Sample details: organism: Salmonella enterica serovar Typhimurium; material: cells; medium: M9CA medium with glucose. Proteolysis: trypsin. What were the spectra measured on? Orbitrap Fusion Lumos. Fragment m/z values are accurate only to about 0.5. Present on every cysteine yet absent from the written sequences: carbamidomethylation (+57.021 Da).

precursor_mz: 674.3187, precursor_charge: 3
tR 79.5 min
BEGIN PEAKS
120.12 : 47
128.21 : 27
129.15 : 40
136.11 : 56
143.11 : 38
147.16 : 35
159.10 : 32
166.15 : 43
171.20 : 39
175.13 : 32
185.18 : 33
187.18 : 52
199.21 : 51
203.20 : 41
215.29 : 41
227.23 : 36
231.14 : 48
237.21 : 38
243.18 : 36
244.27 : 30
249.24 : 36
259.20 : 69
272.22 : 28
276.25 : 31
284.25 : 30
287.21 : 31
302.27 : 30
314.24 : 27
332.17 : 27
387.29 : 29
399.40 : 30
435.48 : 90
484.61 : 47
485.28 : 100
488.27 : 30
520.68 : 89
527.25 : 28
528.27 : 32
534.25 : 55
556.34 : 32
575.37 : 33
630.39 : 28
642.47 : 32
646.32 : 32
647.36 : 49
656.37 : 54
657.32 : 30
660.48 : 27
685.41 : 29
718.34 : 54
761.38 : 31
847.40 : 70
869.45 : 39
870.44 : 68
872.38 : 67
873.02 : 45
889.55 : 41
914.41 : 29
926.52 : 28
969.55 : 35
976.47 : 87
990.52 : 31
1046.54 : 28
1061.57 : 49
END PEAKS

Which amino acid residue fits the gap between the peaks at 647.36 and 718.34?
They sit 70.98 apart, and that matches alanine (A) (residue mass 71.04).

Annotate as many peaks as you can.
147.16 is y1 +K | 276.25 is y2 +E | 534.25 is y4 +EE | 647.36 is y5 +I | 718.34 is y6 +A | 847.40 is y7 +E | 976.47 is y8 +E | 231.14 is b2 +TE | 332.17 is b3 +T | 129.15 is y1-18 | 387.29 is y3-18 | 630.39 is y5-17 | 314.24 is b3-18 | 685.41 is b6-18 | 914.41 is b8-18 | 203.20 is a2 or y3^2

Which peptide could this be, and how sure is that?
TETLEEQTLEEAIEEEK, confident

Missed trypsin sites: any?
Zero.

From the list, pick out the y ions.
y1, y2, y4, y5, y6, y7 and y8.